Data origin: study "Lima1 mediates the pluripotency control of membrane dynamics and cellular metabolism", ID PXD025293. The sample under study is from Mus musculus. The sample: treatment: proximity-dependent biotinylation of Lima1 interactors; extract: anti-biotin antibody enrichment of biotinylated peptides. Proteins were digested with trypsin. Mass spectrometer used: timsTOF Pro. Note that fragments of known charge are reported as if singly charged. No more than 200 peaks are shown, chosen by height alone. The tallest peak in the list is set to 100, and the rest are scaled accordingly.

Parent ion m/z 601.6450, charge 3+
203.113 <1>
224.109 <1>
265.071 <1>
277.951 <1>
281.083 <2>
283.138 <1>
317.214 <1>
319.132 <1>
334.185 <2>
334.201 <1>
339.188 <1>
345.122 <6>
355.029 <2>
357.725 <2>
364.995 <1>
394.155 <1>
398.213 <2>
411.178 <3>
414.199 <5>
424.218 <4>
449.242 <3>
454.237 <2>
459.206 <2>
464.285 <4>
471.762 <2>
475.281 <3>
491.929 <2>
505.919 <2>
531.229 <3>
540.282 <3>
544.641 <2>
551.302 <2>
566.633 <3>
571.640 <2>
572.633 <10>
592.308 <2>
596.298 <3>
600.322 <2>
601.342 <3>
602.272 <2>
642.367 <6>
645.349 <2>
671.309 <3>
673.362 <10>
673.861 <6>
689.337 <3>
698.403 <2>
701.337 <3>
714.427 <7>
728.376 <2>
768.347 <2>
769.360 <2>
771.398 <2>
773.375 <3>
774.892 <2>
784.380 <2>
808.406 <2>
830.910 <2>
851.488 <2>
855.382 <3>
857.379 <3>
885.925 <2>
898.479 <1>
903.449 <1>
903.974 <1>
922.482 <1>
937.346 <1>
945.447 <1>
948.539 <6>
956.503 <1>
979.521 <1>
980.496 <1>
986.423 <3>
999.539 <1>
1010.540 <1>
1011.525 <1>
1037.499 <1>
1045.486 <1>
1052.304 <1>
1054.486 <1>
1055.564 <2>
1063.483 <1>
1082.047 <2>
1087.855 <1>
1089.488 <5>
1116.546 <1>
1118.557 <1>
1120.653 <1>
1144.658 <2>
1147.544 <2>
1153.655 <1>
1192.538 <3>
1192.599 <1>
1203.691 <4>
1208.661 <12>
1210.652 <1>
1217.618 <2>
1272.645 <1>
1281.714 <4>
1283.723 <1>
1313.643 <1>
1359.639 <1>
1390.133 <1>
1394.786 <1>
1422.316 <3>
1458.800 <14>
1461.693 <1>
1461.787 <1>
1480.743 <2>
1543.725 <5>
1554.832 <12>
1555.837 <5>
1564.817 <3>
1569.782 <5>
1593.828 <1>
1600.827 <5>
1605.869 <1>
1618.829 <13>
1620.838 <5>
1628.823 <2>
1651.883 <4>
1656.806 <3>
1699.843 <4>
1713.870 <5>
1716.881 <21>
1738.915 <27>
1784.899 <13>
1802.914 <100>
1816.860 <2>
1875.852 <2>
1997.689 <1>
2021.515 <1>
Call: SPC[+57.0215]LHM[+15.9949]LPHLHFGLK
Conf.: 99%
Mods: carbamidomethylation on C3 and oxidation on M6
Error: +0.6 ppm
Intensity explained: 49%
Bond coverage: 12 of 14
Protein match: Lysine--tRNA ligase (Kars1, Q99MN1)
Protein's organism: Mus musculus
Observed mass: 1801.913 Da
Stretches of unproven order: M6-L7, L10-H11
Identified fragments: 317.214 is y3 | 345.122 is b3 | 411.178 is int. C[+57.0215]LH | 464.285 is y4 | 540.282 is y13^3+ | 572.633 is y14^3+ | 673.362 is y11^2+ | 673.861 is y11^2+ M+1 | 714.427 is y6 | 768.347 is int. PC[+57.0215]LHM[+15.9949]L | 851.488 is y7 | 855.382 is b7 | 948.539 is y8 | 1089.488 is b9 | 1144.658 is y10-CH4SO | 1208.661 is y10 | 1281.714 is y11-CH4SO | 1458.800 is y12 | 1543.725 is b13 | 1554.832 is y13-CH4SO | 1555.837 is y13-CH4SO M+1 | 1618.829 is y13 | 1628.823 is a14 | 1651.883 is y14-CH4SO | 1656.806 is b14 | 1802.914 is p